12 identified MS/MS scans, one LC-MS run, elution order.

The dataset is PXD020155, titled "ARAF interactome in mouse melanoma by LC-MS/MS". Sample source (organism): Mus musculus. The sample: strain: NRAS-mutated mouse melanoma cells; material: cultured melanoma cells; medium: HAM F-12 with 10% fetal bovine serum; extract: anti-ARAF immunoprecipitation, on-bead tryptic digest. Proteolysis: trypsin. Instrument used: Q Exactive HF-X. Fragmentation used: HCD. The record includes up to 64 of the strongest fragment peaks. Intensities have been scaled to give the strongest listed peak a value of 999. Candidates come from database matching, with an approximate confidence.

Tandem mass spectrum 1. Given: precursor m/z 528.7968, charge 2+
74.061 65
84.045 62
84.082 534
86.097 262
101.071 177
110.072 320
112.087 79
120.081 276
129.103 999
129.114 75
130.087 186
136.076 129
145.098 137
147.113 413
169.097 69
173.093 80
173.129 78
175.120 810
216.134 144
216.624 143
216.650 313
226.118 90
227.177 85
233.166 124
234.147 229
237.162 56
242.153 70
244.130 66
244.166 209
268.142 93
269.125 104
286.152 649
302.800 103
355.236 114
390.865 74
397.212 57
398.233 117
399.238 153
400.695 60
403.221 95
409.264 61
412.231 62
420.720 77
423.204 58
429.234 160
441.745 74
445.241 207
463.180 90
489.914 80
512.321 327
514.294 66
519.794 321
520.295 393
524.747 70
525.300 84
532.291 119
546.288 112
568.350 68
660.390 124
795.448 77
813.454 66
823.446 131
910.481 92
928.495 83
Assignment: FIRDKYSK
Confidence: strong
Other candidates: none
Molecular formula: C49H77N13O13
Mass error: +2.5 ppm
Residues the ladder does not order: F1-D4
Labelled peaks: 147.11 (y1), 234.15 (y2), 397.21 (y3), 525.30 (y4), 532.29 (b4), 660.39 (b5), 823.45 (b6), 412.23 (b6^2), 910.48 (b7), 129.10 (y1-H2O), 130.09 (y1-NH3), 216.13 (y2-H2O), 403.22 (b6-H2O^2), 233.17 (a2), 519.79 (p-H2O^2), 520.30 (p-NH3^2), 84.08 (K-NH3 immonium), 86.10 (L/I immonium), 112.09 (R-NH3 immonium), 120.08 (F immonium), 129.11 (R immonium), 136.08 (Y immonium)

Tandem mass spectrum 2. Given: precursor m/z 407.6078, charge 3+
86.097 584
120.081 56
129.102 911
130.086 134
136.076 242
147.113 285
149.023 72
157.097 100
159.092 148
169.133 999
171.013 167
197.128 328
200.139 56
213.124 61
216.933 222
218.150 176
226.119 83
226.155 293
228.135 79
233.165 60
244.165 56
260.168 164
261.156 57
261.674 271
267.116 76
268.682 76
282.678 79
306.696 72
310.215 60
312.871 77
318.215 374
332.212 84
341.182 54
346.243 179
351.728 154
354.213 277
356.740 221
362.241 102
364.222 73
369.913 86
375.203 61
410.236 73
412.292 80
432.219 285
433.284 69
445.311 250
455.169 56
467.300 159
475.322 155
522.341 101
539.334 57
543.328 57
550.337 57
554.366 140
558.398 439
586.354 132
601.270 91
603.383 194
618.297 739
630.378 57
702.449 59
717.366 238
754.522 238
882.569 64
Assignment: LPKQPVIVKAK
Confidence: very strong
Other candidates: none
Molecular formula: C58H105N15O13
Mass error: -0.0 ppm
Residues the ladder does not order: P2-K3
Labelled peaks: 147.11 (y1), 218.15 (y2), 346.24 (y3), 445.31 (y4), 558.40 (y5), 754.52 (y7), 882.57 (y8), 554.37 (y10^2), 369.91 (y10^3), 467.30 (b4), 282.68 (b5^2), 332.21 (b6^2), 129.10 (y1-H2O), 130.09 (y1-NH3), 200.14 (y2-H2O), 433.28 (y8-NH3^2), 310.22 (internal-PVI), 354.21 (internal-PKQ), 412.29 (internal-IVKA), 550.34 (internal-PKQPV), 86.10 (L/I immonium)

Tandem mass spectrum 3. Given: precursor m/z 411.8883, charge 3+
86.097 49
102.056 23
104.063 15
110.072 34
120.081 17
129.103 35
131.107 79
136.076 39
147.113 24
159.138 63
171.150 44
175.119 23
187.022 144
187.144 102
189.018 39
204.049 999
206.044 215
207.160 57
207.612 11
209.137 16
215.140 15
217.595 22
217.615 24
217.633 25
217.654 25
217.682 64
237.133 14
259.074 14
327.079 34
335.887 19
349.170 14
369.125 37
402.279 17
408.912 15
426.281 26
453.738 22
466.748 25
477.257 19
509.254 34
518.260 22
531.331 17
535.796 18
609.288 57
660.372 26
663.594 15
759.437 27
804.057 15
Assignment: VVEM[Oxidation]VEEKVR
Confidence: strong
Other candidates: none
Molecular formula: C52H92N14O18S
Mass error: -0.3 ppm
Residues the ladder does not order: K8-V9
Labelled peaks: 175.12 (y1), 402.28 (y3), 531.33 (y4), 660.37 (y5), 759.44 (y6), 453.74 (y7^2), 518.26 (y8^2), 509.25 (y8-H2O^2), 171.15 (a2), 102.06 (E immonium)

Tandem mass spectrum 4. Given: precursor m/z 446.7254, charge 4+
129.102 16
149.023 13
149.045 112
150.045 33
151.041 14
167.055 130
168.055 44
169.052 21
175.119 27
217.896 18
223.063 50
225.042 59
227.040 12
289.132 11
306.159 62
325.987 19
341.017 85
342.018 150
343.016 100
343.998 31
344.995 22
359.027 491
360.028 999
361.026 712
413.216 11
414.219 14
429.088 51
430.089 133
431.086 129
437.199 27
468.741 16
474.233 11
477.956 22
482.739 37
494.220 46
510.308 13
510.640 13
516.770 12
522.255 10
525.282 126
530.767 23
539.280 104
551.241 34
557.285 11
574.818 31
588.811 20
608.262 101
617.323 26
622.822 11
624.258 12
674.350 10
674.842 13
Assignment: NDRGPGGPRGIVGGGMMR
Confidence: strong
Other candidates: none
Molecular formula: C71H122N28O22S2
Mass error: -0.3 ppm
Residues the ladder does not order: D2-P5, G6-G10
Labelled peaks: 175.12 (y1), 306.16 (y2), 437.20 (y3), 494.22 (y4), 551.24 (y5), 608.26 (y6), 622.82 (y13^2), 557.29 (y17^3), 482.74 (b10^2), 539.28 (b11^2), 588.81 (b12^2), 617.32 (b13^2), 674.35 (b15^2), 289.13 (y2-NH3), 530.77 (b11-NH3^2)

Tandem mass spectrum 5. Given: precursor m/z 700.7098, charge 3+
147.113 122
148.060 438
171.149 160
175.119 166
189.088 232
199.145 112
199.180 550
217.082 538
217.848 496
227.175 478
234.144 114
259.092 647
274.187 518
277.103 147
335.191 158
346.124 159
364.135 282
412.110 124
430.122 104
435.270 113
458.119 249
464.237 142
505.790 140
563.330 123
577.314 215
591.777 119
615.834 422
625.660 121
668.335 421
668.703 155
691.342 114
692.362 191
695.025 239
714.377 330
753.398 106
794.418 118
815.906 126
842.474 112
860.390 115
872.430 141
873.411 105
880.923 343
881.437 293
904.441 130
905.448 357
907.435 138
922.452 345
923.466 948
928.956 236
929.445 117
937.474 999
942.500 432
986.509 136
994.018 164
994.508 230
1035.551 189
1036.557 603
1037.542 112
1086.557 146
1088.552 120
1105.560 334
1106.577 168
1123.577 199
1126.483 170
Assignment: LLLMSRNEEATKHLETSK
Confidence: very strong
Other candidates: none
Molecular formula: C89H154N26O30S
Mass error: +1.5 ppm
Residues the ladder does not order: M4-E9, A10-T11
Labelled peaks: 147.11 (y1), 234.14 (y2), 335.19 (y3), 464.24 (y4), 577.31 (y5), 714.38 (y6), 842.47 (y7), 880.92 (y15^2), 937.47 (y16^2), 994.02 (y17^2), 227.18 (b2), 1086.56 (b9), 872.43 (y15-NH3^2), 928.96 (y16-NH3^2), 753.40 (b13-H2O^2), 199.18 (a2), 695.03 (p-NH3^3)

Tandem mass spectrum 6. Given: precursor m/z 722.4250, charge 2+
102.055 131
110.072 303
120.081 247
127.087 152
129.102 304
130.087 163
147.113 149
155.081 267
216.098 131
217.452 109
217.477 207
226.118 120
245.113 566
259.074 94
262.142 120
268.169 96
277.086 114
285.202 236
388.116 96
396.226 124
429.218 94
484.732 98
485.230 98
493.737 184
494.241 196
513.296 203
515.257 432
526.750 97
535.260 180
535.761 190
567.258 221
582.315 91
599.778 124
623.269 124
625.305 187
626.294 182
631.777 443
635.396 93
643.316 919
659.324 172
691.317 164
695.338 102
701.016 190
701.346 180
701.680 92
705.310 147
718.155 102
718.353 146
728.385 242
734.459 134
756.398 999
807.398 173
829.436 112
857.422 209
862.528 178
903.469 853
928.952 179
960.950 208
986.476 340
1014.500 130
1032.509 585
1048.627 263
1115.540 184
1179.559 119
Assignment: GPLQSVQVFGRKK
Confidence: strong
Other candidates: none
Molecular formula: C65H110N20O17
Mass error: -0.2 ppm
Residues the ladder does not order: G1-P2, S5-V6, F9-K12
Labelled peaks: 147.11 (y1), 635.40 (y5), 734.46 (y6), 862.53 (y7), 1048.63 (y9), 155.08 (b2), 268.17 (b3), 396.23 (b4), 582.32 (b6), 129.10 (y1-H2O), 130.09 (y1-NH3), 127.09 (a2), 120.08 (F immonium)
Probable co-eluting peptide: RKPMSQEEM[Oxidation]EFIQRGGPE (3+, m/z 722.34): 245.11 (y2), 285.20 (b2), 513.30 (b4), 515.26 (y5), 643.32 (y6), 728.39 (b6), 756.40 (y7), 903.47 (y8), 986.48 (b8), 1032.51 (y9)

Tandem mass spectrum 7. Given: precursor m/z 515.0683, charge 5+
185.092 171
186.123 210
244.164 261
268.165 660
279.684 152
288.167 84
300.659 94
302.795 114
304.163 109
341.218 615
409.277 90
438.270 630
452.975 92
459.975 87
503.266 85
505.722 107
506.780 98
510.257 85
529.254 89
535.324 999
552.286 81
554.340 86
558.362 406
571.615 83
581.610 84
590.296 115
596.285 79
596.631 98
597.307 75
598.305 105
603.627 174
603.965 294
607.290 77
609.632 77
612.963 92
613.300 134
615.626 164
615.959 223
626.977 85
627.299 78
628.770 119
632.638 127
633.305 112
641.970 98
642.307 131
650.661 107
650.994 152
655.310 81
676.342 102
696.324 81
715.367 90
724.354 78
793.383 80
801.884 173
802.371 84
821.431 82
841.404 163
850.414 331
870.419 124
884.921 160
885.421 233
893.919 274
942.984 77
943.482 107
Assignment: SPYGKGPPFNQERGPSSHLPPPPK
Confidence: strong
Other candidates: none
Molecular formula: C117H175N33O33
Mass error: +0.8 ppm
Residues the ladder does not order: S1-P2, Y3-G6, P8-S16, P23-K24
Labelled peaks: 244.16 (y2), 341.22 (y3), 438.27 (y4), 535.32 (y5), 268.17 (y5^2), 942.98 (y17^2), 185.09 (b2), 590.30 (b6), 850.41 (b16^2), 893.92 (b17^2), 596.29 (b17^3), 641.97 (b18^3), 841.40 (b16-H2O^2), 884.92 (b17-H2O^2), 885.42 (b17-NH3^2), 186.12 (internal-GK), 642.31 (b18^3 isotope), 943.48 (y17^2 isotope)

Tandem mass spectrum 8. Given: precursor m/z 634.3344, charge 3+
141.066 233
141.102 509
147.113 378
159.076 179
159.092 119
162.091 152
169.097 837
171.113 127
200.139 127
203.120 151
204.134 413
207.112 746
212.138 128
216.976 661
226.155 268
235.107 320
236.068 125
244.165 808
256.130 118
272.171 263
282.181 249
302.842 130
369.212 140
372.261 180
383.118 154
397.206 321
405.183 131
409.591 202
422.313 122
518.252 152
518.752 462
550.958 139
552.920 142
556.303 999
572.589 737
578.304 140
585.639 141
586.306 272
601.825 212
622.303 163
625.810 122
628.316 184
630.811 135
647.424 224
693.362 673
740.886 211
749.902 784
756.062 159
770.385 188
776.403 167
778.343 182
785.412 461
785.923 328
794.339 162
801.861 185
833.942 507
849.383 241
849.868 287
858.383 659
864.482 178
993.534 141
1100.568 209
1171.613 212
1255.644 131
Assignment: FSPALDVASDNHFKKPK
Confidence: very strong
Other candidates: none
Molecular formula: C87H133N23O25
Mass error: -1.5 ppm
Residues the ladder does not order: F1-S2, D6-V7, S9-H12, F13-K14
Labelled peaks: 147.11 (y1), 244.17 (y2), 372.26 (y3), 647.42 (y5), 1100.57 (y9), 1171.61 (y10), 586.31 (y10^2), 693.36 (y12^2), 749.90 (y13^2), 785.41 (y14^2), 833.94 (y15^2), 556.30 (y15^3), 235.11 (b2), 226.16 (y2-H2O), 740.89 (y13-H2O^2), 776.40 (y14-H2O^2), 207.11 (a2), 256.13 (internal-SPA), 282.18 (internal-PAL), 369.21 (internal-SPAL), 397.21 (internal-PALD)

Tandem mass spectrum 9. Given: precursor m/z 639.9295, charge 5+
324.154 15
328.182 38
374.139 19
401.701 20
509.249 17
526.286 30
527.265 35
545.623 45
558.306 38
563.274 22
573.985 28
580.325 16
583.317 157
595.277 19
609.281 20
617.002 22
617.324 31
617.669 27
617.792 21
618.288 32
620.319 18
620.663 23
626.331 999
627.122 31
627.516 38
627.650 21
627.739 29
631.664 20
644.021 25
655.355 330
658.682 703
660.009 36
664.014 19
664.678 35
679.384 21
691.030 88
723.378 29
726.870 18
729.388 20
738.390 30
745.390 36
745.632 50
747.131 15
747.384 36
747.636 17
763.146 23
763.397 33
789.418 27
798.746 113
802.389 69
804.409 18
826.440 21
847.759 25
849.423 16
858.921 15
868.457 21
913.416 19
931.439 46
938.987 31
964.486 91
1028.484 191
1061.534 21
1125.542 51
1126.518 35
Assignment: VLMGRVPDRGGRPNEIEPPPPEM[Oxidation]PPWQK
Confidence: strong
Other candidates: none
Molecular formula: C141H223N41O40S2
Mass error: -0.2 ppm
Residues the ladder does not order: V1-D8, R9-E15, P25-K28
Labelled peaks: 558.31 (y4), 655.36 (y5), 328.18 (y5^2), 802.39 (y6), 401.70 (y6^2), 931.44 (y7), 1028.48 (y8), 1125.54 (y9), 563.27 (y9^2), 868.46 (b8), 545.62 (b15^3), 583.32 (b16^3), 938.99 (b17^2), 626.33 (b17^3), 658.68 (b18^3), 691.03 (b19^3), 723.38 (b20^3), 798.75 (b22^3), 847.76 (b23^3), 738.39 (y6-CH4SO), 913.42 (y7-H2O), 964.49 (y8-CH4SO), 1061.53 (y9-CH4SO), 324.15 (internal-EPP), 374.14 (internal-PEM[Oxidation]), 509.25 (internal-PPWQ)

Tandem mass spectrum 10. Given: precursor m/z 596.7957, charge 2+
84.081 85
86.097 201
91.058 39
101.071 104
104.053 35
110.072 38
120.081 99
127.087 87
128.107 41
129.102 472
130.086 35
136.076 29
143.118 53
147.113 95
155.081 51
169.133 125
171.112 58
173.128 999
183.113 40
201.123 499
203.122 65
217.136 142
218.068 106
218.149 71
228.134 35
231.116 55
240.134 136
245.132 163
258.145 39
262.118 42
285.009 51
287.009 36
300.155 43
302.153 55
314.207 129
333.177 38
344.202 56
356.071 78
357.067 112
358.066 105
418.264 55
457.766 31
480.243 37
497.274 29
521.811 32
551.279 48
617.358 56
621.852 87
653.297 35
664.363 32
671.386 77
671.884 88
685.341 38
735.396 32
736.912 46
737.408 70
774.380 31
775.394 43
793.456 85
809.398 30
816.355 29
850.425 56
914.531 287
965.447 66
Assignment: GAVDDAIAFGEK
Confidence: strong
Other candidates: none
Molecular formula: C52H81N13O19
Mass error: -0.3 ppm
Residues the ladder does not order: G1-V3, G10-E11
Labelled peaks: 147.11 (y1), 333.18 (y3), 480.24 (y4), 551.28 (y5), 664.36 (y6), 735.40 (y7), 850.43 (y8), 965.45 (y9), 228.13 (b3), 129.10 (y1-H2O), 130.09 (y1-NH3), 258.15 (y2-H2O), 101.07 (a2), 84.08 (K-NH3 immonium), 86.10 (L/I immonium), 120.08 (F immonium)
Probable co-eluting peptide: TVLMVAEKPSLAQSIAK (3+, m/z 596.01): 201.12 (b2), 218.15 (y2), 314.21 (b3), 418.26 (y4), 617.36 (y6), 914.53 (y9)

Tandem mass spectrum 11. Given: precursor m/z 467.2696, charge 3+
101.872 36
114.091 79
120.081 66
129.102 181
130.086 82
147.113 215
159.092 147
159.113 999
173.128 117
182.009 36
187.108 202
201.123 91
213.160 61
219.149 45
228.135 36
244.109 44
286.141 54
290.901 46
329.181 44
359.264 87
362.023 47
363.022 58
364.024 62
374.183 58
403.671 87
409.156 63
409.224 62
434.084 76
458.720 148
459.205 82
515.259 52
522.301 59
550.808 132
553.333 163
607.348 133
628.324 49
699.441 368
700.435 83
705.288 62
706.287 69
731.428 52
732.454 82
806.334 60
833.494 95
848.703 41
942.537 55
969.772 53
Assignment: SVLGTGWPKDLVK
Confidence: very strong
Other candidates: none
Molecular formula: C65H106N16O18
Mass error: -0.1 ppm
Residues the ladder does not order: S1-V2, G6-W7, P8-D10, L11-V12
Labelled peaks: 147.11 (y1), 359.26 (y3), 699.44 (y6), 942.54 (y8), 522.30 (y9^2), 550.81 (y10^2), 607.35 (y11^2), 187.11 (b2), 129.10 (y1-H2O), 130.09 (y1-NH3), 159.11 (a2), 213.16 (internal-VL), 244.11 (internal-GW), 329.18 (internal-LGTG), 553.33 (internal-PKDLV), 159.09 (W immonium)

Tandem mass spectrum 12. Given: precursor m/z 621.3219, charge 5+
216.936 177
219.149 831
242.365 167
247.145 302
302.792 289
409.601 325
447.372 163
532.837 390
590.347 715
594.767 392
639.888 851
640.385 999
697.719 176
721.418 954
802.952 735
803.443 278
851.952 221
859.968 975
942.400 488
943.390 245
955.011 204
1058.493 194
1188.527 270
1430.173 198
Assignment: FVDGLM[Oxidation]IHSGDPVNYYVDTAVRHVLLR
Confidence: strong
Other candidates: none
Molecular formula: C140H216N38O40S
Mass error: -0.8 ppm
Residues the ladder does not order: F1-V2, D3-D11, P12-V13, T19-R27
Labelled peaks: 532.84 (y9^2), 590.35 (y10^2), 639.89 (y11^2), 721.42 (y12^2), 802.95 (y13^2), 859.97 (y14^2), 247.15 (b2), 1188.53 (b11), 594.77 (b11^2), 219.15 (a2), 640.39 (y11^2 isotope)